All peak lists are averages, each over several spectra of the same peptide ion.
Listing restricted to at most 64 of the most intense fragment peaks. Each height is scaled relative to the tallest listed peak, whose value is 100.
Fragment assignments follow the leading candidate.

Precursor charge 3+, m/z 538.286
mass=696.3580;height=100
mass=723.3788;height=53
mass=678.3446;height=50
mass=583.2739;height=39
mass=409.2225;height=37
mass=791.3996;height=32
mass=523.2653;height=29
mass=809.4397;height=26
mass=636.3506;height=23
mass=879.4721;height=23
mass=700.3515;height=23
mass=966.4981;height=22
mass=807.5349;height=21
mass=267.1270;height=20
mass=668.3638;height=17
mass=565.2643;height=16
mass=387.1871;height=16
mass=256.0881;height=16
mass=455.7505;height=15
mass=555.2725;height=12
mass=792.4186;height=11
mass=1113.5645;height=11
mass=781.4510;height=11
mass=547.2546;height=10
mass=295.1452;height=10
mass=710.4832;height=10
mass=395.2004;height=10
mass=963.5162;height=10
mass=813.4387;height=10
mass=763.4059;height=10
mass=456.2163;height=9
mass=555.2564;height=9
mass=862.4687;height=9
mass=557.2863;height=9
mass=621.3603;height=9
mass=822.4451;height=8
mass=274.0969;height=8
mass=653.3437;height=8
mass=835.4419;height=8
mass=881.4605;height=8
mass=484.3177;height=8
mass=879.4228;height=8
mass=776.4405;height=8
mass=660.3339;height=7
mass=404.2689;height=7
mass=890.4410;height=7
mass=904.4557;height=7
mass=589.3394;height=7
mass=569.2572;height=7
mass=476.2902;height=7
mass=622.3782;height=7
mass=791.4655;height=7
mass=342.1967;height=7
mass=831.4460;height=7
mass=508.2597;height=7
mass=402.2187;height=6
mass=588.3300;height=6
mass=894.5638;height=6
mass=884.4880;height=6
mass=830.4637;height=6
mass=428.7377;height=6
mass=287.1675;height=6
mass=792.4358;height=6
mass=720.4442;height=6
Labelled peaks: 409.2225: y3 +PHR, 523.2653: y4 +N, 636.3506: y5 +L, 723.3788: y6 +S, 822.4451: y7 +V, 879.4721: y8 +G, 966.4981: y9 +S, 1113.5645: y10 +F, 557.2863: y10(2+), 274.0969: b3 +ASD, 387.1871: b4 +L, 890.4410: b9, 295.1452: y2-NH3, 256.0881: b3-H2O, 342.1967: internal DLL
Rank 1: ASDLLFSGVSLNPHR, probability 0.99
Formula: C71H113N21O22; Order not fixed by the main ion series: A1-D3, P13-R15

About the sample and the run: The sample was sourced from Zea mays. The fragments were produced by CID.